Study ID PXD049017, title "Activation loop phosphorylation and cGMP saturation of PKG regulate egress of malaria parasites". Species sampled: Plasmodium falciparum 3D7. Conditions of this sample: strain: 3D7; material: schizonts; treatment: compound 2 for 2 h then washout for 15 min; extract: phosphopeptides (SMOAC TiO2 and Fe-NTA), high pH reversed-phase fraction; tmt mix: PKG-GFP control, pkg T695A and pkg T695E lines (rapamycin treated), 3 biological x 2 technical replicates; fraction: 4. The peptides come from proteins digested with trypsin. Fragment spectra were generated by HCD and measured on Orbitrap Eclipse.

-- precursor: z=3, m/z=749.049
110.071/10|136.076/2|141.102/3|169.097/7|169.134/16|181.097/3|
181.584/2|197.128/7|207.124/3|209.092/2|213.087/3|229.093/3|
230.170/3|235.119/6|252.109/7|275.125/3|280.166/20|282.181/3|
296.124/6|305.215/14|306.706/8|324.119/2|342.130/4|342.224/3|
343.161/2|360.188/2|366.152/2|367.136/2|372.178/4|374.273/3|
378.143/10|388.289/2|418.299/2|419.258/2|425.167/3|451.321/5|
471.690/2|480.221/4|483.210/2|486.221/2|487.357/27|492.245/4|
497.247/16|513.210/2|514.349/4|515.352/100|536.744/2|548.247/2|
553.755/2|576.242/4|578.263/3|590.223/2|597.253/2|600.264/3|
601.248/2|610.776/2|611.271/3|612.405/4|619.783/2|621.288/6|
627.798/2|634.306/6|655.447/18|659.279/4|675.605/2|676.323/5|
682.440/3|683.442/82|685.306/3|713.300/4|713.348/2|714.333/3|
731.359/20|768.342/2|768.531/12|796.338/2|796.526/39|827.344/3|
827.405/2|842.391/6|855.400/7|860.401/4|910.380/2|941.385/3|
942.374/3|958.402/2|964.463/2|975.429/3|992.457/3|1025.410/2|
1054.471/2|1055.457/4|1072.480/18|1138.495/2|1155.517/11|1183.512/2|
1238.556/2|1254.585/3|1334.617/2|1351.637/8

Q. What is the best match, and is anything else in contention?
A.
* (tmtpro)-PIPALPVT(ph)PDEPHHNNI, probability 0.99

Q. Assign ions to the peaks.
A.
imm(H) 110.07
int(PA-CO) 141.10
int(PA) 169.10
int(PV-CO) 169.13
int(PV) 197.13
int(PH-CO) 207.12
int(PD) 213.09
int(NN) 229.09
int(PH) 235.12
int(HN) 252.11
int(HH) 275.13
int(IPA) 282.18
intact tag 305.22
int(PDE-H2O) 324.12
int(PDE) 342.13
y(3)-NH3 343.16
y(3) 360.19
int(HNN) 366.15
int(PHH) 372.18
a(1) 374.27
int(PVT(ph)) 378.14
y(4)-NH3 480.22
int(PHHN) 486.22
a(2) 487.36
y(4) 497.25
b(2) 515.35
y(9)++ 536.74
int(PDEPH) 576.24
y(10)-H3PO4++ 578.26
int(PVT(ph)PD) 590.22
int(PHHNN) 600.26
b(3) 612.41
y(11)-H3PO4++ 627.80
y(5) 634.31
a(4) 655.45
y(12)-H3PO4++ 676.32
b(4) 683.44
int(PDEPHH) 713.30
y(6)-NH3 714.33
y(6) 731.36
a(5) 768.53
b(5) 796.53
y(7)-H2O 842.39
y(7) 860.40
y(8)-NH3 958.40
y(8) 975.43
y(9)-H2O 1054.47
y(9)-NH3 1055.46
y(9) 1072.48
y(10)-H3PO4 1155.52
y(11)-H3PO4 1254.59
y(12)-H3PO4 1351.64

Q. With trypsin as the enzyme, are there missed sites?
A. Count: 0.